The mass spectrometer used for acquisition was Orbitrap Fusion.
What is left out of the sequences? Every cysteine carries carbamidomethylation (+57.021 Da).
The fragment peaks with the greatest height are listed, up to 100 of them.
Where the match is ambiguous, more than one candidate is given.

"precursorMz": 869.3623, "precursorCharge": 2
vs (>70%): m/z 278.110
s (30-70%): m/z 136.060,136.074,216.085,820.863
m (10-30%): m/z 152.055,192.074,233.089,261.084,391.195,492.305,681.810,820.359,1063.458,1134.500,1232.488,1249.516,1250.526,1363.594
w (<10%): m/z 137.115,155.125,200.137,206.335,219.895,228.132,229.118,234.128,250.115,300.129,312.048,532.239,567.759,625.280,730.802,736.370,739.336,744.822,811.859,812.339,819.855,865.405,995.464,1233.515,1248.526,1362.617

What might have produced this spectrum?
YNLDAS[Phospho]EEEDSNK[Label:13C(6)15N(2)]K[Label:13C(6)15N(2)]
Confidence: 99%

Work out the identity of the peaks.
155.13	y1
492.31	y4
736.37	y6
865.41	y7
1232.49	y10
730.80	y12(2+)
278.11	b2
391.20	b3
137.12	y1-18
532.24	y9-98(2+)
1134.50	y10-98
567.76	y10-98(2+)
1362.62	y12-98
681.81	y12-98(2+)
261.08	b2-17
250.12	a2
820.36	precursor-98(2+)
200.14	int NL-28
228.13	int NL
229.12	int LD
136.07	imm Y
820.86	precursor-98(2+)+i